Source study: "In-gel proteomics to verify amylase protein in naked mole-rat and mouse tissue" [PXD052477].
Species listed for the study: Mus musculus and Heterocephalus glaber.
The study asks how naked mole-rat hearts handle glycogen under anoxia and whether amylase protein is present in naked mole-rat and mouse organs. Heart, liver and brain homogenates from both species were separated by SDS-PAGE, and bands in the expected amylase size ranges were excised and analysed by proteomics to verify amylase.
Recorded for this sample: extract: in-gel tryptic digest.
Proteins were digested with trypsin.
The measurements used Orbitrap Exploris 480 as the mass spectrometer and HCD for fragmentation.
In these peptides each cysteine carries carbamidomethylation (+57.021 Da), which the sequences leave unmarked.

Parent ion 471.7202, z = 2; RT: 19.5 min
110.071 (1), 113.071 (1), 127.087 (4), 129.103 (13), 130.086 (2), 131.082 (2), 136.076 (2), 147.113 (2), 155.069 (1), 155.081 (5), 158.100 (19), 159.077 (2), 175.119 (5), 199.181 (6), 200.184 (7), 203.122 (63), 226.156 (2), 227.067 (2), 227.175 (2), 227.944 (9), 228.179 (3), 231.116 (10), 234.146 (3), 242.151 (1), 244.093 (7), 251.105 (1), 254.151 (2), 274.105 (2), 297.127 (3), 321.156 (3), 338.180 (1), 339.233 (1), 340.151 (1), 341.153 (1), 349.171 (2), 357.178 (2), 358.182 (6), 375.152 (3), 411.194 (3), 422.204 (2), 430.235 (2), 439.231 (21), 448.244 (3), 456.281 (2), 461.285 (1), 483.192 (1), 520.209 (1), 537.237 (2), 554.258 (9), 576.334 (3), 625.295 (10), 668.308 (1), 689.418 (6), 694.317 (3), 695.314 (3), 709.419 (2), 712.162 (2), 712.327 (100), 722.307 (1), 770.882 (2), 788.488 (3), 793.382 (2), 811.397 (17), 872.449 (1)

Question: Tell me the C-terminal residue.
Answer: Arginine, i.e. R.

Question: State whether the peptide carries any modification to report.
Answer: None to report.

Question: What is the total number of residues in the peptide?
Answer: 8 amino acid residues.

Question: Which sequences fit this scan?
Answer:
1) MVSADTYR, probability 0.99

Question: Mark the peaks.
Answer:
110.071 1 none
113.071 1 none
127.087 4 none
129.103 13 none
130.086 2 none
131.082 2 int. SA-CO
136.076 2 Y immonium
147.113 2 none
155.069 1 none
155.081 5 none
158.100 19 none
159.077 2 int. SA
175.119 5 y1
199.181 6 none
200.184 7 none
203.122 63 a2
226.156 2 none
227.067 2 none
227.175 2 none
227.944 9 none
228.179 3 none
231.116 10 b2
234.146 3 none
242.151 1 none
244.093 7 none
251.105 1 none
254.151 2 none
274.105 2 int. SAD
297.127 3 none
321.156 3 y2-NH3
338.180 1 y2
339.233 1 none
340.151 1 none
341.153 1 none
349.171 2 none
357.178 2 none
358.182 6 none
375.152 3 int. SADT
411.194 3 none
422.204 2 y3-NH3
430.235 2 none
439.231 21 y3
448.244 3 none
456.281 2 none
461.285 1 none
483.192 1 none
520.209 1 none
537.237 2 y4-NH3
554.258 9 y4
576.334 3 none
625.295 10 y5
668.308 1 none
689.418 6 none
694.317 3 y6-H2O
695.314 3 none
709.419 2 none
712.162 2 none
712.327 100 y6
722.307 1 none
770.882 2 none
788.488 3 none
793.382 2 y7-H2O
811.397 17 y7
872.449 1 none